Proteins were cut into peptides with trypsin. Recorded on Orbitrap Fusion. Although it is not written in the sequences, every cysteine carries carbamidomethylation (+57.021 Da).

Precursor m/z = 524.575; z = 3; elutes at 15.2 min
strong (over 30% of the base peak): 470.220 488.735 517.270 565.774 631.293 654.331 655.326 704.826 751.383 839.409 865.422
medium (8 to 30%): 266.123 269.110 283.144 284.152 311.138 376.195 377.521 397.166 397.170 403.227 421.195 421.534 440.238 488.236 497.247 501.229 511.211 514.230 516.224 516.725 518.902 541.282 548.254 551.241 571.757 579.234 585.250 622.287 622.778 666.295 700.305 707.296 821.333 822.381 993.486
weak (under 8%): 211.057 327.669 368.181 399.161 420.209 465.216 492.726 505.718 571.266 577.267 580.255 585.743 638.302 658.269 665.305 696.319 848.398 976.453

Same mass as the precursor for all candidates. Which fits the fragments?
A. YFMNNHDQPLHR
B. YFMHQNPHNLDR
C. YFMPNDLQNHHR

Candidate B, YFMHQNPHNLDR. Count of matched b and y ions: 4 for A, 17 for B and 4 for C.

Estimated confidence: very strong
Ion assignments:
internal HQ: 266.123
a2: 283.144
b2: 311.138
y5^2: 327.669
y6^2: 376.195
y9^3: 377.521
internal MHQ: 397.166
y3: 403.227
y11^3: 470.220
y8-18^2: 488.236
y8-17^2: 488.735
y8^2: 497.247
internal MHQN: 511.211
y4: 517.270
prec-17^3: 518.902
a4: 551.241
y9^2: 565.774
b4: 579.234
b9^2: 585.250
y10-18^2: 622.287
y10-17^2: 622.778
y10^2: 631.293
y5: 654.331
y11-17^2: 696.319
y11^2: 704.826
b5: 707.296
y6: 751.383
b6: 821.333
y7-17: 848.398
y7: 865.422
y8-17: 976.453
y8: 993.486